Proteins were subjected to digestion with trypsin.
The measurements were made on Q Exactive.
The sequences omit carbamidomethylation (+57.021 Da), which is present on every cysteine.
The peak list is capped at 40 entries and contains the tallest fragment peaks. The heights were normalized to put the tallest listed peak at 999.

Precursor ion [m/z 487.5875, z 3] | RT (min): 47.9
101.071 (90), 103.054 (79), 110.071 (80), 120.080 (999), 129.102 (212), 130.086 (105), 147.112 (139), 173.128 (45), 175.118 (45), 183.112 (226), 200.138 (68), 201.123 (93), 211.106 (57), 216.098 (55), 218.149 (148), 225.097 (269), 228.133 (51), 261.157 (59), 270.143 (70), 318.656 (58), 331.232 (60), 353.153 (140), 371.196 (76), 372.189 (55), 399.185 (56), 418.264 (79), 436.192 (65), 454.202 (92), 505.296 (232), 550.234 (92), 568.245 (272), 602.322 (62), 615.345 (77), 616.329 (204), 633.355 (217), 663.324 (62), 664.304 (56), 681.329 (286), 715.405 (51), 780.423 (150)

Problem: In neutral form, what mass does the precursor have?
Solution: 1459.741 Da, obtained as 3 × (m/z − 1.00728).

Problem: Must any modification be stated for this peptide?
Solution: None.

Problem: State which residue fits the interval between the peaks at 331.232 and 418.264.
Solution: The peaks are 87.032 apart, matching serine (S) with residue mass 87.032.

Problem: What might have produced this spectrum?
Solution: SHQTNLFQSSLAK
Confidence: confident

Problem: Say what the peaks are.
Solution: immonium Q (101.071), immonium H (110.071), immonium F (120.080), y1-H2O (129.102), y1-NH3 (130.086), y1 (147.112), y2-H2O (200.138), y2-NH3 (201.123), internal TN (216.098), y2 (218.149), b2 (225.097), internal NL (228.133), internal LF (261.157), y3 (331.232), b3 (353.153), y4 (418.264), b4-H2O (436.192), b4 (454.202), y5 (505.296), b5-H2O (550.234), b5 (568.245), y6-H2O (615.345), y6-NH3 (616.329), y6 (633.355), b6-H2O (663.324), b6-NH3 (664.304), b6 (681.329), y7 (780.423)